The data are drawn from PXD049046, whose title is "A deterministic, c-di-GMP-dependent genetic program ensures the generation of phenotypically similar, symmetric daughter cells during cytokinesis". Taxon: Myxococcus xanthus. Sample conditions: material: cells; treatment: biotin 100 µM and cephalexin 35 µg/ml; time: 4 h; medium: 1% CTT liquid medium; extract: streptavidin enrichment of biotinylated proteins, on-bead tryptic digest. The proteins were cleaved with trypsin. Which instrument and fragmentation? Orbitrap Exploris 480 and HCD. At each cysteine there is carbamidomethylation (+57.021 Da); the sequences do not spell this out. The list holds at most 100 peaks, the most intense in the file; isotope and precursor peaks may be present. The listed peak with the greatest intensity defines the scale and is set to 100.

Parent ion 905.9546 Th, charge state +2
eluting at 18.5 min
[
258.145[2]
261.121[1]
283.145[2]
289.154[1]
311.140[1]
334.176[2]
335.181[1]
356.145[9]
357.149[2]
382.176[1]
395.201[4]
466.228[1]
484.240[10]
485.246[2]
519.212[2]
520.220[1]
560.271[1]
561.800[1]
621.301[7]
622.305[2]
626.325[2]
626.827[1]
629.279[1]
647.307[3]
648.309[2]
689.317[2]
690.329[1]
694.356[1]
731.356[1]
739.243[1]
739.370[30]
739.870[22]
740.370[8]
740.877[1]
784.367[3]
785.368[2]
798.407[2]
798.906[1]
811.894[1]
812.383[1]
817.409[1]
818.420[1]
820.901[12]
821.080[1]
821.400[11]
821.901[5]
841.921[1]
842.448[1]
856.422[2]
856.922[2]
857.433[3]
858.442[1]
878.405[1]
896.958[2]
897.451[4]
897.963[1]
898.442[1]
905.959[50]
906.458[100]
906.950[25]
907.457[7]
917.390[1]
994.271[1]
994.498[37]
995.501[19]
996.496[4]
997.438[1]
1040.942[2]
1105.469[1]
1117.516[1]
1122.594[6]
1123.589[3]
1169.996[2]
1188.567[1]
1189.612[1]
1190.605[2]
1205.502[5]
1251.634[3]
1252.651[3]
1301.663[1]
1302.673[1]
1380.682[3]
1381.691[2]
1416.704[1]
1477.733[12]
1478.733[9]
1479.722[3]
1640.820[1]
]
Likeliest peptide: VAYPEEKPIYPEGYR
Match probability: 0.99
Mods: none | Formula: C85H123N19O25 | Calculated mass: 1809.8938 Da | Precursor error: +0.5 ppm | Share of listed intensity explained: 83% | Bond coverage: 11 of 14 | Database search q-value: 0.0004 | Termini: one end was not made by the enzyme | Residues the ladder does not order: P11-E12, G13-R15
Annotation:
* 258.145 = int(EK)
* 261.121 = int(YP)
* 334.176 = b(3)
* 335.181 = b(3) M+1
* 356.145 = int(PEE)
* 357.149 = int(PEE) M+1
* 395.201 = y(3)
* 484.240 = int(PEEK)
* 485.246 = int(PEEK) M+1
* 519.212 = int(YPEE)
* 520.220 = int(YPEE) M+1
* 560.271 = b(5)
* 561.800 = y(9)(2+)
* 621.301 = y(5)
* 622.305 = y(5) M+1
* 626.325 = y(10)(2+)
* 626.827 = y(10)(2+) M+1
* 689.317 = b(6)
* 739.370 = y(12)(2+)
* 739.870 = y(12)(2+) M+1
* 740.370 = y(12)(2+) M+2
* 740.877 = y(12)(2+) M+3
* 784.367 = y(6)
* 785.368 = y(6) M+1
* 811.894 = y(13)-H2O(2+)
* 812.383 = y(13)-NH3(2+)
* 817.409 = b(7)
* 820.901 = y(13)(2+)
* 821.400 = y(13)(2+) M+1
* 821.901 = y(13)(2+) M+2
* 856.422 = y(14)(2+)
* 856.922 = y(14)(2+) M+1
* 896.958 = prec-H2O(2+)
* 897.451 = y(7)
* 905.959 = prec(2+)
* 906.458 = prec(2+) M+1
* 994.498 = y(8)
* 995.501 = y(8) M+1
* 996.496 = y(8) M+2
* 1122.594 = y(9)
* 1123.589 = y(9) M+1
* 1190.605 = b(10)
* 1251.634 = y(10)
* 1380.682 = y(11)
* 1381.691 = y(11) M+1
* 1416.704 = b(12)
* 1477.733 = y(12)
* 1478.733 = y(12) M+1